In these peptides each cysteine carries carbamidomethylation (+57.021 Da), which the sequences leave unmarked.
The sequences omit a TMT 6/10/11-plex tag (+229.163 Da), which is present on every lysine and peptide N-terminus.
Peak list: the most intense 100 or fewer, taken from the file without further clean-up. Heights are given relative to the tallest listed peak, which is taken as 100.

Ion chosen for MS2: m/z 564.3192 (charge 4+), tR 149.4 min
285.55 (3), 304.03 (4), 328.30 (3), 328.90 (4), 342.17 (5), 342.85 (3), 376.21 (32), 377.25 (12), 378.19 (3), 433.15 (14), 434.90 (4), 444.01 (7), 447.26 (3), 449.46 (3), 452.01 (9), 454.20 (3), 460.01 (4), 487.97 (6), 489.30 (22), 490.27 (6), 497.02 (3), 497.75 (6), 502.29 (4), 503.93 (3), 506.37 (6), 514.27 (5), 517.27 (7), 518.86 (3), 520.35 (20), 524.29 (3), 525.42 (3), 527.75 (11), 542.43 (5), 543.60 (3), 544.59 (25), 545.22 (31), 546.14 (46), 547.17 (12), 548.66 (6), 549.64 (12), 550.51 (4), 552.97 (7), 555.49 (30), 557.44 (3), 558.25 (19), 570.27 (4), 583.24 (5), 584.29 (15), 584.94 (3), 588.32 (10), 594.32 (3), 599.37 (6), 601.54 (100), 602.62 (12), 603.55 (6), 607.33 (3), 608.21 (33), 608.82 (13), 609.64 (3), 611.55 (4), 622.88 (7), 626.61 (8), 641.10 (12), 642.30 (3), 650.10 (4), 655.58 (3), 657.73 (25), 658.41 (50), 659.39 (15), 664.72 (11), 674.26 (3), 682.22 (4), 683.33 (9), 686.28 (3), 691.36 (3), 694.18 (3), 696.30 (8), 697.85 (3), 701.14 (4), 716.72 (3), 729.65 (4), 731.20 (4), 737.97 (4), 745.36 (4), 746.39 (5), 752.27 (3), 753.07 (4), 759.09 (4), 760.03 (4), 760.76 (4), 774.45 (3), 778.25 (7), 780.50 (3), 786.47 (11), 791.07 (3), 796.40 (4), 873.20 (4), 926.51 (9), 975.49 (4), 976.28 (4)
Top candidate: IIGAVDQIQLTQAQLEER
ID confidence: 99%
Chemical formula: C95[13C]4H169N26[15N]O32; Mass error: -2.4 ppm; Cleavages seen: 10 of 17; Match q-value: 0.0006; Protein match: Caveolae-associated protein 1 (CAVIN1, Q6NZI2); Protein positions: 61-78; Taxon: Homo sapiens; Measured neutral mass: 2253.248 Da
Annotation:
  304.03 y2
  433.15 y3
  520.35 b8^2
  544.59 y9^2
  546.14 y4
  547.17 y4 iso1
  584.29 b4 or b9^2
  608.21 y10^2
  641.10 b10^2
  664.72 y11^2
  674.26 y5
  683.33 b5
  745.36 y6
  786.47 y13^2
  926.51 b7

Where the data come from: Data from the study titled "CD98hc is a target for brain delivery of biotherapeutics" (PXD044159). Source species: Homo sapiens. The enzyme used for digestion was trypsin. Instrument: Orbitrap Fusion, CID. Fragments were measured at unit resolution, so match them within 0.5 m/z.